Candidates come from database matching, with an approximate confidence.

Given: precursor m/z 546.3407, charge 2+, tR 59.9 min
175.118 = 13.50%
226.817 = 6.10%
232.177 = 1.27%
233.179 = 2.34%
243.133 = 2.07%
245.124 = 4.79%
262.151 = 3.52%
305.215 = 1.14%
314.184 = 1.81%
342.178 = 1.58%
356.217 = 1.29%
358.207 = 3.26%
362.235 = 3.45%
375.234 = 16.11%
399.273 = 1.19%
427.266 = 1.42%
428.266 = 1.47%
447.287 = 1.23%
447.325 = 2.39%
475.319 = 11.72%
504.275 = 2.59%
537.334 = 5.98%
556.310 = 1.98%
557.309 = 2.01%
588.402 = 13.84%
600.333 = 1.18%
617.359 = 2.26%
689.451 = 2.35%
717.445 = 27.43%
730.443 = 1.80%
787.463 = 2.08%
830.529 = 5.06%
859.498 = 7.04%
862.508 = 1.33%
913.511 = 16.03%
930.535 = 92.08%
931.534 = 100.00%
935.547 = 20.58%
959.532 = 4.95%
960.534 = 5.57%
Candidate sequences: {"(+304.21)-GIIELSR": "50%", "(+304.21)-GILELSR": "50%"}
Mass alone cannot separate the I and L versions.
Observed mass: 1090.667 Da
Peak annotations for the first candidate: 175.118 (y1), 245.124 (y2-NH3), 262.151 (y2), 305.215 (tag ion), 356.217 (int. IIE), 358.207 (y3-NH3), 362.235 (b1), 375.234 (y3), 447.325 (a2), 475.319 (b2), 504.275 (y4), 537.334 (p-H2O++), 588.402 (b3), 600.333 (y5-NH3), 617.359 (y5), 689.451 (a4), 717.445 (b4), 730.443 (y6), 830.529 (b5)

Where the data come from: Proteolytic enzyme: trypsin. The experiment used Orbitrap Fusion Lumos as its mass spectrometer.